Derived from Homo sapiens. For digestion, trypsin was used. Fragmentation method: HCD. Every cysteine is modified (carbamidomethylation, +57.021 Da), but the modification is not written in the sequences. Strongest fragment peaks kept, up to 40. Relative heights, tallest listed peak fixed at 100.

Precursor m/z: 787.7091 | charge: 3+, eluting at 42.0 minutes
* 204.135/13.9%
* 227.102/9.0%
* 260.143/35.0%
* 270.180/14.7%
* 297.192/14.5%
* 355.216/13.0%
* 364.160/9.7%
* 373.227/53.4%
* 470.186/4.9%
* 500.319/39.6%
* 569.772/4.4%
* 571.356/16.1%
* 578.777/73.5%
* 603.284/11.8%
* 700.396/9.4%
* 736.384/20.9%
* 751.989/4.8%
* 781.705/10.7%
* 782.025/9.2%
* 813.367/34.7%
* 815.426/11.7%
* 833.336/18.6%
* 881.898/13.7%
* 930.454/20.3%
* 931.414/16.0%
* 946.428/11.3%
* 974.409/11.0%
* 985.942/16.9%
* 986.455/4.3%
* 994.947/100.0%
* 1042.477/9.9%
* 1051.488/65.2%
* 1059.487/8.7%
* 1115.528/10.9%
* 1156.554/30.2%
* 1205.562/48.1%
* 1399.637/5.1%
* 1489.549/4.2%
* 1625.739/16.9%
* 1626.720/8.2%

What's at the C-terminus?
Lysine (K)

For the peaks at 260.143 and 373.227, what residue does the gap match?
Observed difference: 113.084. Matching residue: leucine or isoleucine (L/I). Residue mass: 113.084.

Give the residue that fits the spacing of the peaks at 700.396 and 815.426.
It works out to 115.030, which fits aspartate (D) (residue mass 115.027).

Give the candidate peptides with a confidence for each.
MKLPEHPEGGEPEDDEAPAKGK
Probability: 0.99

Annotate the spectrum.
y2+ at 204.135, int PE at 227.102, b2+ at 260.143, int PAK at 297.192, b3-H2O+ at 355.216, int PEH at 364.160, b3+ at 373.227, int PEGGE at 470.186, y5+ at 500.319, y11-H2O++ at 569.772, y6+ at 571.356, y11++ at 578.777, b11++ at 603.284, y7+ at 700.396, b6+ at 736.384, precursor-H2O+++ at 781.705, precursor-NH3+++ at 782.025, y16++ at 813.367, y8+ at 815.426, y17++ at 881.898, y9+ at 930.454, y18++ at 946.428, y19-H2O++ at 985.942, y19++ at 994.947, y10-NH3+ at 1042.477, y20++ at 1051.488, y10+ at 1059.487, y21++ at 1115.528, y11+ at 1156.554, b11+ at 1205.562, y14+ at 1399.637, y16+ at 1625.739

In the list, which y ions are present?
y2, y5, y6, y7, y8, y9, y10, y11, y14, y16, y17, y18, y19, y20 and y21.

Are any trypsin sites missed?
Yes, 2; the enzyme did not cut after K2 and K20.